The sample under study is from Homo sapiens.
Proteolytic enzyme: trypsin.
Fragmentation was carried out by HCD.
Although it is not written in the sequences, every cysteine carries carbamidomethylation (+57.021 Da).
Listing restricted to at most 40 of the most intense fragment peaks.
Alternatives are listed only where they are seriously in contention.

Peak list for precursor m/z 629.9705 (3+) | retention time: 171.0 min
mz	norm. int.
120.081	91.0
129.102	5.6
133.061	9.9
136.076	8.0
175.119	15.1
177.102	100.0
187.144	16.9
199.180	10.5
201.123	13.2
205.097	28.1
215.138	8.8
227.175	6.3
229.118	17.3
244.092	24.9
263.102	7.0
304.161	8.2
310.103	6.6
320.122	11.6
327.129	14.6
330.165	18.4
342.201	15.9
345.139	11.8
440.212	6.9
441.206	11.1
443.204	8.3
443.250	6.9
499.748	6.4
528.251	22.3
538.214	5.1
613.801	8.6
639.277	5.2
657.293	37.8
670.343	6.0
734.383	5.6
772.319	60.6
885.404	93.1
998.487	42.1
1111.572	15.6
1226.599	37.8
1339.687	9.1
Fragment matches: y1 = 175.119, y2 = 304.161, y4 = 528.251, y5 = 657.293, y6 = 772.319, y7 = 885.404, y7^2 = 443.204, y8 = 998.487, y8^2 = 499.748, y9 = 1111.572, y10 = 1226.599, y10^2 = 613.801, y11 = 1339.687, y11^2 = 670.343, b2 = 205.097, b3 = 320.122, y5-18 = 639.277, a2 = 177.102, int TI-28 = 187.144, int LI-28 = 199.180, int IN(deam)-28 = 201.123, int TI = 215.138, int LI = 227.175, int IN(deam) = 229.118, int DQ = 244.092, int FD = 263.102, int DQT-18 = 327.129, int TIN(deam) = 330.165, int IN(deam)L = 342.201, int DQT = 345.139, int TIN(deam)L = 443.250, Imm-F = 120.081
Possible peptides:
#1 GFDQTIN(deam)LILDESHER (confidence 0.99)
Mods: deamidation on N7
Elemental formula: C81H126N22O30
Precursor error: -6.0 ppm
Intensity explained: 93%
Bond coverage: 12 of 15
From protein: U6 snRNA-associated Sm-like protein LSm8 (LSM8, O95777)
Taxon: Homo sapiens
Measured neutral mass: 1886.890 Da
Residues whose order the peaks leave open: G1-F2, Q4-T5, S13-H14